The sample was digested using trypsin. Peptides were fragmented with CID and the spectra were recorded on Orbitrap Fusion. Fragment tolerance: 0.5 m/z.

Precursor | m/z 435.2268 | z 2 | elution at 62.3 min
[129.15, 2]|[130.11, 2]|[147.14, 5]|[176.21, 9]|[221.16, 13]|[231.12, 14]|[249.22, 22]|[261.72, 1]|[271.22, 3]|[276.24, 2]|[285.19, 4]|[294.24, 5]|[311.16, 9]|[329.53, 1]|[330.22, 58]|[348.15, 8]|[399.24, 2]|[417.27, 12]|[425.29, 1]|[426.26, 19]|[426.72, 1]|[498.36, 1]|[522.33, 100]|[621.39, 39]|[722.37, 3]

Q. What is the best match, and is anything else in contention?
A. FTVPSYR
Confidence in the match: near certain
Lower-ranked matches: none found

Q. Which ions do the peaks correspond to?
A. 522.33 is y_4, 330.22 is b_3-18, 621.39 is y_5, 249.22 is b_2, 426.26 is prec-18^2+, 231.12 is b_2-18, 221.16 is a_2, 417.27 is a_4, 311.16 is y_5^2+, 348.15 is b_3, 722.37 is y_6, 425.29 is y_3

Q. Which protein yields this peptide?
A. Uncharacterized protein (AB1Y20_017967, A0AB34JM48), residues 209 to 215.

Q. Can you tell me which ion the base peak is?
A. Ion: y_4. m/z: 522.33. Corresponds to the last 4 residues (PSYR), charge 1+.

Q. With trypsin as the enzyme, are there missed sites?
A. It has none.

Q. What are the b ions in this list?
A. b2 and b3.